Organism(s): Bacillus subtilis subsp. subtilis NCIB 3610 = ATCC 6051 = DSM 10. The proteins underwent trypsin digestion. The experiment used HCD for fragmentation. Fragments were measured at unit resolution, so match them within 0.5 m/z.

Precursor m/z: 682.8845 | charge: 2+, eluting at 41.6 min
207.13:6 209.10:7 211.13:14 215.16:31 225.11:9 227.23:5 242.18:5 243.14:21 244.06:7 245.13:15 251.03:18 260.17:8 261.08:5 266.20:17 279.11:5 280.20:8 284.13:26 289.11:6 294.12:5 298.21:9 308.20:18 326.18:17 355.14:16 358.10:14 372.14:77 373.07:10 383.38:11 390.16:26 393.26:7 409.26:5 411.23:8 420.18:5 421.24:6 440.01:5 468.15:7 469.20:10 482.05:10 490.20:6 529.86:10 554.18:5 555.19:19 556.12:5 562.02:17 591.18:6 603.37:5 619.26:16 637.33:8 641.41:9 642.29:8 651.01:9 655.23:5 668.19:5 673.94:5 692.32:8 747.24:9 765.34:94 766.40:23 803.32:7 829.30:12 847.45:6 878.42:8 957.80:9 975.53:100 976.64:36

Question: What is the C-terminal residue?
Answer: Lysine, symbol K.

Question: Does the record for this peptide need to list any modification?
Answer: Yes, it has oxidation on M3.

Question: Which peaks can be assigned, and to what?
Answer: y2 +HK (284.13); y3 +A (355.14); y4 +L (468.15); y5 +S (555.19); y7 +PI (765.34); y7^2+ (383.38); y8 +L (878.42); y9 +P (975.53); y10^2+ +M[+15.9949] (562.02); b2 +EL (243.14); b3 +M[+15.9949] (390.16); y2-18 (266.20); b2-18 (225.11); b3-18 (372.14); b4-18 (469.20); a2 (215.16); parent-18^2+ (673.94); b3-18 iso1 (373.07); y5 iso1 (556.12); y7 iso1 (766.40); y9 iso1 (976.64)

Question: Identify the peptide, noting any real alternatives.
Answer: ELM[+15.9949]PLPISLAHK
Confidence: 99%
Alternative assignments: n/a

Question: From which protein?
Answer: S-adenosylmethionine synthase (metK, P54419), residues 146 to 157.

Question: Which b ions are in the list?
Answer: b2 and b3.

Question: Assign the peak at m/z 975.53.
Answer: The ion at m/z 975.53 is y9, corresponding to the last 9 residues (PLPISLAHK), charge 1+.

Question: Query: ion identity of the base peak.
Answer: Ion y9 is the peak at m/z 975.53: the last 9 residues (PLPISLAHK), charge 1+.